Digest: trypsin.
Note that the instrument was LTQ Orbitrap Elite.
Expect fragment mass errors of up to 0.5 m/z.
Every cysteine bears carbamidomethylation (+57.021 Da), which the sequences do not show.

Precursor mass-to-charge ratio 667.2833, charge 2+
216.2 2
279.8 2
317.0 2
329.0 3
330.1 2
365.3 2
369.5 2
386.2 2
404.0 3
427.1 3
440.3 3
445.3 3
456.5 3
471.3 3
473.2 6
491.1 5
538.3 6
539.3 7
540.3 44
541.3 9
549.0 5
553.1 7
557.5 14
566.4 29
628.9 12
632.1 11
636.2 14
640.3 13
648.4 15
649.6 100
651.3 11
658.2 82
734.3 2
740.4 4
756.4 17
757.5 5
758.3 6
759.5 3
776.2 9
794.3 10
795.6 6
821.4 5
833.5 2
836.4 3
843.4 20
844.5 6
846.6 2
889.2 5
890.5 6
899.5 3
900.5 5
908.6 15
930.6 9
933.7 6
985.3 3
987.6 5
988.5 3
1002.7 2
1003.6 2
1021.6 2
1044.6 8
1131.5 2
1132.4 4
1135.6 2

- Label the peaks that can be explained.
  540.3,y(4)
756.4,y(6)
843.4,y(7)
930.6,y(8)
987.6,y(9)
1044.6,y(10)
1131.5,y(11)
566.4,y(11)^2+
794.3,b(9)
651.3,y(5)-H2O
557.5,y(11)-H2O^2+
386.2,b(5)-H2O
473.2,b(6)-H2O
776.2,b(9)-H2O
1135.6,b(12)-H2O
658.2,precursor-H2O^2+
541.3,y(4) iso1
757.5,y(6) iso1
844.5,y(7) iso1
988.5,y(9) iso1

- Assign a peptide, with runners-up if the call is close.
    SDSGGSSSEPFDR[Label:13C(6)] - firm, 99%

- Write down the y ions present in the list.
  y4, y6, y7, y8, y9, y10 and y11.

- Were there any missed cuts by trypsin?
  Missed sites: 0.

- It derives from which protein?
  Protein PRRC2A (PRRC2A, P48634), residues 759 to 771.